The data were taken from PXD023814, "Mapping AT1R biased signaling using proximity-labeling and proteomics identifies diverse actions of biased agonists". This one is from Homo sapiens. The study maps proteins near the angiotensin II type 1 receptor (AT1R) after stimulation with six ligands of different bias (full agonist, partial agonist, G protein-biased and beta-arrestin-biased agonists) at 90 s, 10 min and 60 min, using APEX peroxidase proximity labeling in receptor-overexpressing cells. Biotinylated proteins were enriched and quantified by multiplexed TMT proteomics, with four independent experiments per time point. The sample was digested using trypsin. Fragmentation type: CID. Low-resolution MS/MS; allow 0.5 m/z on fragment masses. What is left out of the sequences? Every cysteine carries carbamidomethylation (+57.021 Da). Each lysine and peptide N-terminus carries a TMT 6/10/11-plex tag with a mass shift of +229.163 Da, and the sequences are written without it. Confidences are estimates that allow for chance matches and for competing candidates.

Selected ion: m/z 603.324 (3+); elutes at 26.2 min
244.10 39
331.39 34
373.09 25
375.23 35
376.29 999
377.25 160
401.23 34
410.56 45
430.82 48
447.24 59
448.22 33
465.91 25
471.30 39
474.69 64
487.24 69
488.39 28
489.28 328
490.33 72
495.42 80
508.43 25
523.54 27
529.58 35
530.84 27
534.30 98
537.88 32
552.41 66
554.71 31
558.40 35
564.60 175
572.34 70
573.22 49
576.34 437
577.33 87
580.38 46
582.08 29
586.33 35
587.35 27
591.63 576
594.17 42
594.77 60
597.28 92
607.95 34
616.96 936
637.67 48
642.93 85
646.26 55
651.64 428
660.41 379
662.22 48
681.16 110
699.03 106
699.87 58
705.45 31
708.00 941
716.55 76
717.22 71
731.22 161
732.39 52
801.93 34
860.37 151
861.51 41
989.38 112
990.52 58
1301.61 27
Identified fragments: {"y1+": 376.29, "y2+": 489.28, "y3+": 576.34, "y4+": 705.45, "y6++": 474.69, "b2+": 487.24, "b4+": 731.22, "b5+": 860.37, "b5++": 430.82, "b6+": 989.38, "b6++": 495.42, "b8++": 616.96, "b9++": 660.41, "y2-H2O+": 471.30, "y3-H2O+": 558.40, "b10-H2O++": 708.00, "a3+": 572.34, "prec-H2O+++": 597.28, "y1+ isotope": 377.25, "b2+ isotope": 488.39, "y2+ isotope": 490.33, "y3+ isotope": 577.33, "b4+ isotope": 732.39, "b5+ isotope": 861.51, "b6+ isotope": 990.52}
Ranking:
1. EQLMEENESLK, very strong, 99%
Mods: only the fixed ones
Formula: C71[13C]8H132N16[15N]2O27S
Monoisotopic mass: 1806.9439 Da
Share of listed intensity explained: 65%
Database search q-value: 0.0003
Precursor neutral mass: 1806.950 Da
Order not shown by the fragments: E1-Q2, L3-M4